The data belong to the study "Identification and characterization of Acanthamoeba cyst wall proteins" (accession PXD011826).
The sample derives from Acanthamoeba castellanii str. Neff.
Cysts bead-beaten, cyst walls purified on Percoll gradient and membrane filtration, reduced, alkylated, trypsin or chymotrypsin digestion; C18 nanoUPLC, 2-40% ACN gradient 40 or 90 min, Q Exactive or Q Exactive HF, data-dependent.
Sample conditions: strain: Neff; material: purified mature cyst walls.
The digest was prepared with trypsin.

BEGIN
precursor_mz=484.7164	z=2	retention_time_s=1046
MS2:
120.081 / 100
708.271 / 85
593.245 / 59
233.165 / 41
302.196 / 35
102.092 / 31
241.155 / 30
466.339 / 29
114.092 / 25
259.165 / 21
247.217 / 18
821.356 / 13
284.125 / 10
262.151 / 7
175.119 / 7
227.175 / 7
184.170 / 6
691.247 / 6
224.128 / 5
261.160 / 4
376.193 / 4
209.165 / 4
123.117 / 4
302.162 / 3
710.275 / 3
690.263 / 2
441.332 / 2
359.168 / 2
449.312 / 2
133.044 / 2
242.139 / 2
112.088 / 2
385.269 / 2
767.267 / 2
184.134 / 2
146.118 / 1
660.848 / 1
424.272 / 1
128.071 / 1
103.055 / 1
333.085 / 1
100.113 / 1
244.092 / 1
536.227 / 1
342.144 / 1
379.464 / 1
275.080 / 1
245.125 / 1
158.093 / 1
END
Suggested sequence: FLN[+0.9840]GC[+57.0215]NSR
Assignment confidence: confident
Alternative assignments: none
Modified residues: deamidation on N3 and carbamidomethylation on C5 | Monoisotopic mass: 967.4182 Da | Precursor mass error: +0.1 ppm | Matched intensity: 57% | Neutral mass: 967.418 Da | Order not fixed by the main ion series: none
Peak assignments: y1 +R 175.119 | y2 +S 262.151 | y4 +C[+57.0215]N 536.227 | y6 +N[+0.9840]G 708.271 | y7 +L 821.356 | b2 +FL 261.160 | b3 +N[+0.9840] 376.193 | b5 +GC[+57.0215] 593.245 | y1-NH3 158.093 | y2-NH3 245.125 | y3-NH3 359.168 | y6-NH3 691.247 | b6-NH3 690.263 | a2 233.165 | int. C[+57.0215]N 275.080 | int. N[+0.9840]GC[+57.0215] 333.085 | imm(R-NH3) 112.088 | imm(F) 120.081 | imm(C(cam)) 133.044